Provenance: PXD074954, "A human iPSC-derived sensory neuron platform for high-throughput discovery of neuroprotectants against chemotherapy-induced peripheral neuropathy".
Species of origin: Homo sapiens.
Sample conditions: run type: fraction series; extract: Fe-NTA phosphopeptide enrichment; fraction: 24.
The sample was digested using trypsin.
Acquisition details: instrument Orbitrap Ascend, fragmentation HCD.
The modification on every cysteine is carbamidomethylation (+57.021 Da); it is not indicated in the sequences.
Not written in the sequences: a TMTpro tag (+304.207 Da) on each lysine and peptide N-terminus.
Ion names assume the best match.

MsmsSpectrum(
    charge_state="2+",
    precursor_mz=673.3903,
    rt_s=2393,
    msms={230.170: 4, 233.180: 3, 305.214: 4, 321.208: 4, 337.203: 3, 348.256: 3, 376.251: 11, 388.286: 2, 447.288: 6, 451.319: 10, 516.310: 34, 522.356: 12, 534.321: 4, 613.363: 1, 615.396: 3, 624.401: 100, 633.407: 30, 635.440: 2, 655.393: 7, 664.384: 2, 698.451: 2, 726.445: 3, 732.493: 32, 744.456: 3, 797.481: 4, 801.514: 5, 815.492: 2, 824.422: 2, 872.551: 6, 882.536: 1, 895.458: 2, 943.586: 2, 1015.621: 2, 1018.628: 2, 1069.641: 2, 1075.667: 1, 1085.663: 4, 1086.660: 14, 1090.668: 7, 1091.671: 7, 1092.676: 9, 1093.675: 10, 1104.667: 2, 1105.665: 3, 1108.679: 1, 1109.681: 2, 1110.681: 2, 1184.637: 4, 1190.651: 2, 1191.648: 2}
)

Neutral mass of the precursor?
Using (m/z − 1.00728) × 2, the mass is 1344.766 Da.

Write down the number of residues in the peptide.
7 residues.

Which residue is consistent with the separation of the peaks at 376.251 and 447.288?
A difference of 71.037 is observed; it matches alanine (A), residue mass 71.037.

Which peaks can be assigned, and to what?
whole tag (305.214); a1 (348.256); b1 (376.251); b2 (447.288); y1 (451.319); b3-H3PO4 (516.310); y2 (522.356); b4-H3PO4 (613.363); prec-H3PO4^2 (624.401); y3 (635.440); prec-H2O^2 (664.384); b5-H3PO4 (726.445); y4 (732.493); b6-H3PO4 (797.481); y5-H3PO4 (801.514); b5 (824.422); y6-H3PO4 (872.551); b6 (895.458)

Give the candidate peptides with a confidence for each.
AAS[Phospho]PIAK
Match probability: 99%

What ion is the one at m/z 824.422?
mz=824.422; ion=b5; description=the first 5 residues (AASPI), charge 1+

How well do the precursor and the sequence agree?
The error is -0.2 ppm relative to the theoretical m/z of 673.3905.